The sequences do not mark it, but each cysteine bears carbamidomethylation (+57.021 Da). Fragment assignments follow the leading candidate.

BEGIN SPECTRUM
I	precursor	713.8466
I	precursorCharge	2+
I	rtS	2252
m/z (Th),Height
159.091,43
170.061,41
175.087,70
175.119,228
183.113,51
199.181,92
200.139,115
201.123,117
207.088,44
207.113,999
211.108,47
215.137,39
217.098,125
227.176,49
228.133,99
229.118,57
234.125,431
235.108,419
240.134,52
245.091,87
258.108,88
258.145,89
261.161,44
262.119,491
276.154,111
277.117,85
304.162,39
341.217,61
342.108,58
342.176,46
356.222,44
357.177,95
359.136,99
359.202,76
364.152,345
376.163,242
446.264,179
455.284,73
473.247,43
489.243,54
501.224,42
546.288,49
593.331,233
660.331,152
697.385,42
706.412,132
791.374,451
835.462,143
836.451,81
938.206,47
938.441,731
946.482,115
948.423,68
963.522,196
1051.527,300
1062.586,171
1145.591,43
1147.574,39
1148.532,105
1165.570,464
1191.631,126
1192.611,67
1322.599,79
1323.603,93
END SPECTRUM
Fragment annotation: 175.119 (y1), 304.162 (y2), 546.288 (y4), 660.331 (y5), 791.374 (y6), 938.441 (y7), 1051.527 (y8), 1165.570 (y9), 262.119 (b2), 376.163 (b3), 489.243 (b4), 1148.532 (y9-NH3), 245.091 (b2-NH3), 359.136 (b3-NH3), 234.125 (a2), 200.139 (internal NL-CO), 228.133 (internal NL), 261.161 (internal LF), 357.177 (internal NEL)
Top hit: NFNLFMNELER
Confidence: very strong, 99%
Could also be: none in contention
Calculated mass: 1425.6711 Da | Intensity explained: 45% | Backbone bonds with an ion: 8 of 10 | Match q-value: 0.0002 | Precursor neutral mass: 1425.679 Da | Residues whose order the peaks leave open: N1-F2, E8-L9
Further peaks fit a co-eluting peptide: SFEVQEIFGIEK/2 at m/z 713.37, with 235.108 (b2), 276.154 (y2), 364.152 (b3), 446.264 (y4), 593.331 (y5), 706.412 (y6), 835.462 (y7), 963.522 (y8), 1062.586 (y9), 1191.631 (y10)

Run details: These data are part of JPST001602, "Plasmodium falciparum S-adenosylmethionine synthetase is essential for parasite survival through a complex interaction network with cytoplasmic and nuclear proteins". Sample details: organism: Plasmodium falciparum; strain: NF54; extract: streptavidin pull-down of biotinylated proteins; method: nanoLC-MS/MS Orbitrap Exploris 480 DDA positive mode. Digestion protease: trypsin. The spectra were recorded with HCD fragmentation.